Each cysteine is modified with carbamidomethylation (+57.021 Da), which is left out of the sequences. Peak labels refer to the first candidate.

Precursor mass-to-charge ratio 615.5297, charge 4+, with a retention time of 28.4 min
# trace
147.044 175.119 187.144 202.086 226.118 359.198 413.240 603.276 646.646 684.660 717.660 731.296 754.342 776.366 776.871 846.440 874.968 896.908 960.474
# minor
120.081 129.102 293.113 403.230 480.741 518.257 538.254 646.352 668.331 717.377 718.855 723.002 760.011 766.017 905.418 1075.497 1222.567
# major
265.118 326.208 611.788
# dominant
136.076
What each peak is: Y immonium (136.076), y10^2 (611.788), a2 (265.118), y16^2 (905.418), y11^2 (668.331), y8^2 (480.741), y19^3 (723.002), y4 (518.257), b2 (293.113), y9^2 (538.254), y10 (1222.567), y5 (646.352), y9 (1075.497), y12^2 (718.855), y20^3 (766.017), F immonium (120.081), y3 (403.230), y1 (175.119), y8 (960.474), y18^3 (684.660), y17^3 (646.646), y13^2 iso1 (776.871), y13^2 (776.366), y10-17^2 (603.276), y6^2 (359.198), y16-17^2 (896.908)
What it could be:
1. YEDNKGSNDTIFDNEAKDVER, probability 0.99
Modified residues: none
Theoretical neutral mass: 2458.0884 Da
Precursor error: +0.5 ppm
Matched intensity: 77%
Bond coverage: 16 of 20
Neutral mass: 2458.090 Da
Order not fixed by the main ion series: G6-N8, N14-E15, V19-E20

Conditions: Acquired with HCD fragmentation. These are synthetic peptides, not a digest.